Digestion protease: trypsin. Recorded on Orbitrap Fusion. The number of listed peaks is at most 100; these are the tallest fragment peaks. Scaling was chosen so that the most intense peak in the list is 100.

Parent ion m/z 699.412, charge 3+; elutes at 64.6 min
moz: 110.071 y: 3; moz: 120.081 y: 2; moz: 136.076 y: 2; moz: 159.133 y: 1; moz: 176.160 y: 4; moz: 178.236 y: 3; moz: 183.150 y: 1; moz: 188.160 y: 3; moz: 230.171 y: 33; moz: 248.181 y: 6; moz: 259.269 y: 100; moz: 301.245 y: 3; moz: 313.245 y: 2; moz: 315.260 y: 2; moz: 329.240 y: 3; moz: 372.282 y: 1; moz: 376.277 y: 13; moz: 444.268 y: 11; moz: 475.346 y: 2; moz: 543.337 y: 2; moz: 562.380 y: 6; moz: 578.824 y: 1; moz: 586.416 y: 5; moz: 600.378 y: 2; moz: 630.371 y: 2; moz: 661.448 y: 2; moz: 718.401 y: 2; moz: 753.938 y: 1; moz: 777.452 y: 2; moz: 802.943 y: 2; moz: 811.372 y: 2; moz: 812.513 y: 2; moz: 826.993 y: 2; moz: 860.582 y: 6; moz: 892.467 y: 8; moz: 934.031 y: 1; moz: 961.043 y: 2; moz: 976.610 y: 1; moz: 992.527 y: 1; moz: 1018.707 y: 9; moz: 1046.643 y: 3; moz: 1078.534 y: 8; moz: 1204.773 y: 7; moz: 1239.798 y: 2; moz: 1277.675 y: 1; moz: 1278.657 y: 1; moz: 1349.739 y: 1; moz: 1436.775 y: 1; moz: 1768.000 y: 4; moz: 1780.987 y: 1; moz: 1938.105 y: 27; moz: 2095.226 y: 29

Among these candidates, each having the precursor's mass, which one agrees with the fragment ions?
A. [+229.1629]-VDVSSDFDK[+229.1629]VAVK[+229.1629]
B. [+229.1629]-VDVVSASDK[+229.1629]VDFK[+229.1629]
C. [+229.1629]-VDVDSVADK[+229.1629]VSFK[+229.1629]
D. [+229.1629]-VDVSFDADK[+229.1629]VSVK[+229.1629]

D, namely [+229.1629]-VDVSFDADK[+229.1629]VSVK[+229.1629]. Looking at matched b and y ions, we get 9 for A, 7 for B, 7 for C and 16 for D.

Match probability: 99%
Explained peaks: 230.171 [intact tag]; 376.277 [y1]; 444.268 [b2]; 1018.707 [y5]; 892.467 [b6]; 1078.534 [b8]; 1204.773 [y7]; 562.380 [y3]; 1768.000 [y12]; 329.240 [b1]; 301.245 [a1]; 661.448 [y4]; 630.371 [b4]; 543.337 [b3]; 475.346 [y2]; 777.452 [y10^2]; 826.993 [y11^2]; 718.401 [b9^2]; 802.943 [b11-NH3^2]; 120.081 [imm(F)]